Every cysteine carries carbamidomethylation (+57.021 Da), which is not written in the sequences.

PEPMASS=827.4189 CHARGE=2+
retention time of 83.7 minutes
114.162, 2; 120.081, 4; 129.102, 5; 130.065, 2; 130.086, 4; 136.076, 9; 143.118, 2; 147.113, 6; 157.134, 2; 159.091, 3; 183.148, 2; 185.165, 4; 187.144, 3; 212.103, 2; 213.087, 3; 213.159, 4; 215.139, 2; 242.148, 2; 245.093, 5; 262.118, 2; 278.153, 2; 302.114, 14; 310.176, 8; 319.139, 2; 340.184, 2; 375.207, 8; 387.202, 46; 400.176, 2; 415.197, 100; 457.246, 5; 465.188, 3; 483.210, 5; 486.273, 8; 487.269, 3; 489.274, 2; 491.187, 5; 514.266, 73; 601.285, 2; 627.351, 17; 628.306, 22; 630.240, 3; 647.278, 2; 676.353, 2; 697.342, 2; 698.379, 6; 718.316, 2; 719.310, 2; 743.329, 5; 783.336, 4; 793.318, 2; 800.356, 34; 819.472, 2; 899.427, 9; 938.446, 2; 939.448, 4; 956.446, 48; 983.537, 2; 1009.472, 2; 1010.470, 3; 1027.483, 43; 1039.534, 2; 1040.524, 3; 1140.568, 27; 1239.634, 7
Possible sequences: {"FD(-h2o)GIVLAGVGDGNFYK": "85%"}
Formula: C78H112N18O22 | Calculated mass: 1652.8199 Da | Mass error: +2.0 ppm | Share of listed intensity explained: 87% | Protein match: Putative L-asparaginase (PBR_1713, D8DV97) | Position in protein: 260-275 | Protein's organism: Segatella baroniae | Observed mass: 1652.823 Da | Order not fixed by the main ion series: F1-D2, G12-N13
Explained peaks:
114.162, 2 none; 120.081, 4 immonium F; 129.102, 5 y1-H2O; 130.065, 2 none; 130.086, 4 y1-NH3; 136.076, 9 immonium Y; 143.118, 2 none; 147.113, 6 y1; 157.134, 2 none; 159.091, 3 none; 183.148, 2 none; 185.165, 4 internal-IV-CO; 187.144, 3 none; 212.103, 2 none; 213.087, 3 none; 213.159, 4 internal-IV; 215.139, 2 none; 242.148, 2 internal-LAG; 245.093, 5 b2; 262.118, 2 internal-NF; 278.153, 2 none; 302.114, 14 b3; 310.176, 8 y2; 319.139, 2 internal-GNF; 340.184, 2 none; 375.207, 8 none; 387.202, 46 a4; 400.176, 2 none; 415.197, 100 b4; 457.246, 5 y3; 465.188, 3 none; 483.210, 5 none; 486.273, 8 a5; 487.269, 3 none; 489.274, 2 none; 491.187, 5 none; 514.266, 73 b5; 601.285, 2 none; 627.351, 17 b6; 628.306, 22 y5; 630.240, 3 none; 647.278, 2 none; 676.353, 2 none; 697.342, 2 none; 698.379, 6 b7; 718.316, 2 none; 719.310, 2 none; 743.329, 5 y6; 783.336, 4 y7-NH3; 793.318, 2 none; 800.356, 34 y7; 819.472, 2 none; 899.427, 9 y8; 938.446, 2 y9-H2O; 939.448, 4 none; 956.446, 48 y9; 983.537, 2 none; 1009.472, 2 y10-H2O; 1010.470, 3 y10-NH3; 1027.483, 43 y10; 1039.534, 2 none; 1040.524, 3 none; 1140.568, 27 y11; 1239.634, 7 y12

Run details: In terms of species, the sample is from Segatella baroniae B14. Proteolytic enzyme: trypsin. The instrument in this experiment was Q Exactive HF; ions were fragmented by HCD.